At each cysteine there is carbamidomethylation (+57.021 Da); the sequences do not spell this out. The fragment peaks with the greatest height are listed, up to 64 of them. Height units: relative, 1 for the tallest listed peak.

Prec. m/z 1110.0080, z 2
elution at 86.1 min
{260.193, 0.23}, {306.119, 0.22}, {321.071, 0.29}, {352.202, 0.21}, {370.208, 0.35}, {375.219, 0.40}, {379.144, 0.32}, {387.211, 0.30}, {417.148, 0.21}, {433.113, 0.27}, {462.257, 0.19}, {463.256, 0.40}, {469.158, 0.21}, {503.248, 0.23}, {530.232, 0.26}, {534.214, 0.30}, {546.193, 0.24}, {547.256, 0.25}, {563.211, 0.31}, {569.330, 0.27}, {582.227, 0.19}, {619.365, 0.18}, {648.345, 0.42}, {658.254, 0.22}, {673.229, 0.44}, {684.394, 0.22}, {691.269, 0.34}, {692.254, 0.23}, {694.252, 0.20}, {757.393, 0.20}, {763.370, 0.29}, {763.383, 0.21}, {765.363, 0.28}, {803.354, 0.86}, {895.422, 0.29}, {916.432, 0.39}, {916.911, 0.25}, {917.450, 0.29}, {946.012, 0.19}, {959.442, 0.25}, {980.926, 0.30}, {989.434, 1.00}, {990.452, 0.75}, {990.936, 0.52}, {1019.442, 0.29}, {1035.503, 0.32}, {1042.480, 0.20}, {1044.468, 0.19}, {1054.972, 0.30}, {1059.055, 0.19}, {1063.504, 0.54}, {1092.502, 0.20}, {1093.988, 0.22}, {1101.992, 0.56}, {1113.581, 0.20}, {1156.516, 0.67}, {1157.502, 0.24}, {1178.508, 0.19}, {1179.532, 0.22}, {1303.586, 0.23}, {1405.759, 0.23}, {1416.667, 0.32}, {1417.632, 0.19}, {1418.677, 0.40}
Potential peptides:
  LQQCCILFDFMDSVSDLK, confident, 99%
Modified residues: only the fixed ones
Elemental formula: C96H151N23O31S3
Theoretical neutral mass: 2218.0108 Da
Error: -4.2 ppm
Share of listed intensity explained: 37%
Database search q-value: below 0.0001
Species: Homo sapiens
Neutral mass: 2218.001 Da
Matched peaks: y2+ 260.193, b3-H2O+ 352.202, b3+ 370.208, y3+ 375.219, y4+ 462.257, b4+ 530.232, y6+ 648.345, y7+ 763.383, b6+ 803.354, b7+ 916.432, y15-NH3++ 916.911, y16-NH3++ 980.926, y16++ 989.434, a8+ 1035.503, y17-H2O++ 1044.468, b8+ 1063.504, y10+ 1156.516, y11+ 1303.586, y12+ 1416.667

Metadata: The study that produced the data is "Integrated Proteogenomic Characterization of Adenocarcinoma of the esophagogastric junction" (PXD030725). Sample species: Homo sapiens. Sample conditions: material: esophagogastric junction tissue. Digestion enzyme: trypsin. Spectrometer: autoflex.